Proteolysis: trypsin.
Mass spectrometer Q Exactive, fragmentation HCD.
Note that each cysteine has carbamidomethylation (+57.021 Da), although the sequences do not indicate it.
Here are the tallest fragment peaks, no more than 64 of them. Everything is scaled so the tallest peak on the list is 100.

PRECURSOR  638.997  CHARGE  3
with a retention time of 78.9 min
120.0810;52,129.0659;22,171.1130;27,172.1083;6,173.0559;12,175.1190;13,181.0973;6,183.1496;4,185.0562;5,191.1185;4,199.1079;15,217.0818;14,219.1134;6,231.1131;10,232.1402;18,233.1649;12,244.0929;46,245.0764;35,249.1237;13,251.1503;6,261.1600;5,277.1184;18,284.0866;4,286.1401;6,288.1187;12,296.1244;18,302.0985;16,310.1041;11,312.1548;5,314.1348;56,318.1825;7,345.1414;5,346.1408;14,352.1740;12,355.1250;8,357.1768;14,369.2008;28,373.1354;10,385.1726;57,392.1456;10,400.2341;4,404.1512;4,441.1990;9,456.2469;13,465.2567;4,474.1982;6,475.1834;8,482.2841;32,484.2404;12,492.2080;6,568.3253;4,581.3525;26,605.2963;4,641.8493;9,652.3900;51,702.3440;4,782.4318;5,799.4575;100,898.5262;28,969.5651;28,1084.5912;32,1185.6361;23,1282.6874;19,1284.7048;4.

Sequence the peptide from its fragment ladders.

Precursor record: m/z 638.997 | charge 3+ | neutral mass 1913.969 Da.

y ions in order from the C-terminus, measured from water plus a proton (19.018):
y1 175.1190: +156.1012 = R
y2 232.1402: +57.0212 = G
y3 369.2008: +137.0606 = H
y4 482.2841: +113.0833 = L/I
y5 581.3525: +99.0684 = V
y6 652.3900: +71.0375 = A
y7 799.4575: +147.0675 = F
y8 898.5262: +99.0687 = V
y9 969.5651: +71.0389 = A
y10 1084.5912: +115.0261 = D
y11 1185.6361: +101.0449 = T
y12 1282.6874: +97.0513 = P
Gap between the last y ion and the whole peptide (MH+): 632.29 = a gap that this step does not resolve

The b series is read from the N-terminus and starts from a proton (1.007):
b 129.0659: +128.0586 = a gap, perhaps Q, or A + G
b 244.0929: +115.0270 = D
b 373.1354: +129.0425 = E

Given the precursor mass, the b ion at 373.1354 and the y ion at 1282.6874 break bonds that are 260.16 apart: a gap, perhaps F + L/I

That gives {128.0586}DE{260.16}PTDAVFAVLHGR; these steps do not settle the rest. Any L could be I.

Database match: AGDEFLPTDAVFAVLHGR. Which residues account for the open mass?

AG weighs 128.059, for the gap of 128.0586.
FL weighs 260.152, for the gap of 260.16.
The peptide's calculated mass is 1913.964 Da.

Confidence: firm, 99%
Labelled peaks:
| m/z | ion |
|---|---|
| 175.1190 | y1 |
| 232.1402 | y2 |
| 369.2008 | y3 |
| 482.2841 | y4 |
| 581.3525 | y5 |
| 652.3900 | y6 |
| 799.4575 | y7 |
| 400.2341 | y7^2+ |
| 898.5262 | y8 |
| 969.5651 | y9 |
| 1084.5912 | y10 |
| 1185.6361 | y11 |
| 1282.6874 | y12 |
| 641.8493 | y12^2+ |
| 129.0659 | b2 |
| 244.0929 | b3 |
| 373.1354 | b4 |
| 352.1740 | y3-17 |
| 465.2567 | y4-17 |
| 318.1825 | y6-17^2+ |
| 782.4318 | y7-17 |
| 355.1250 | b4-18 |
| 345.1414 | a4 |
| 171.1130 | int. AV |
| 173.0559 | int. GD |
| 181.0973 | int. PT-18 |
| 191.1185 | int. FA-28 |
| 199.1079 | int. PT |
| 217.0818 | int. TD |
| 219.1134 | int. FA |
| 233.1649 | int. FL-28 |
| 245.0764 | int. DE |
| 249.1237 | int. EF-28 |
| 251.1503 | int. LH |
| 261.1600 | int. FL |
| 277.1184 | int. EF |
| 284.0866 | int. GDE-18 |
| 286.1401 | int. DAV |
| 288.1187 | int. TDA |
| 296.1244 | int. PTD-18 |
| 302.0985 | int. GDE |
| 314.1348 | int. PTD |
| 385.1726 | int. PTDA |
| 392.1456 | int. DEF |
| 484.2404 | int. PTDAV |
| 120.0810 | immonium F |